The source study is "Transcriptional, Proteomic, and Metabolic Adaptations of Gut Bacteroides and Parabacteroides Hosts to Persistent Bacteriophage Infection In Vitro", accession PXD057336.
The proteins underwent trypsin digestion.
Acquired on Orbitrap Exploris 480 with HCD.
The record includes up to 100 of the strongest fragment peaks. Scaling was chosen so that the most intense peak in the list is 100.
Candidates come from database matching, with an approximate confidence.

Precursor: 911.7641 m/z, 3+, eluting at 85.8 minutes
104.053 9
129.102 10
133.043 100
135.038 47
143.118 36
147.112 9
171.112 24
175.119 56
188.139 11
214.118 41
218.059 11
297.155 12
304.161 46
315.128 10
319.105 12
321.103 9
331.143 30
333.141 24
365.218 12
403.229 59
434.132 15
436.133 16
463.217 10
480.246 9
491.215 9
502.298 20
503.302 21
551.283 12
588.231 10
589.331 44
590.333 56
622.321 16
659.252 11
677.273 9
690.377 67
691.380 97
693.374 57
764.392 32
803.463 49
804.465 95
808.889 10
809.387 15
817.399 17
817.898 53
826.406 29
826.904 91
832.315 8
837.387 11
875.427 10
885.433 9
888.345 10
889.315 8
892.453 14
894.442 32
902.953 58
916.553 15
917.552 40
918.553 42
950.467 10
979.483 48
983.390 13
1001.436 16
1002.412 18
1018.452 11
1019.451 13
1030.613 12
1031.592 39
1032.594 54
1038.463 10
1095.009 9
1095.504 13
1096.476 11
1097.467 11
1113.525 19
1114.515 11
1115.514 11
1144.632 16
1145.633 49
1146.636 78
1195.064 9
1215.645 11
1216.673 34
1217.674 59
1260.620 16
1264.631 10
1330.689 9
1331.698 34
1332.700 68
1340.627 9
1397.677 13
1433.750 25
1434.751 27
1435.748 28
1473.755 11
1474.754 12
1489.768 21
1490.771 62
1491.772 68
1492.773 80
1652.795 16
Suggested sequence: VNMSILGNHDEAGMGN(+0.98)LSQAAAADFAK
ID confidence: 0.55
Close rivals: VNMSILGN(+0.98)HDEAGMGNLSQAAAADFAK 0.20; VNMSILGNHDEAGMGNLSQAAAADFAK as its M+1 isotope 0.10
Observed mass: 2732.270 Da
Identified fragments, assuming the first: 147.112 -> y1; 365.218 -> y3; 480.246 -> y4; 551.283 -> y5; 622.321 -> y6; 764.392 -> y8; 892.453 -> y9; 979.483 -> y10; 1264.631 -> y13; 1038.463 -> y21(2+); 1095.009 -> y22(2+); 1195.064 -> y24(2+); 214.118 -> b2; 129.102 -> y1-H2O; 463.217 -> y4-NH3; 875.427 -> y9-NH3; 1001.436 -> y20-NH3(2+); 104.053 -> imm M; 1095.504 -> y22(2+) iso1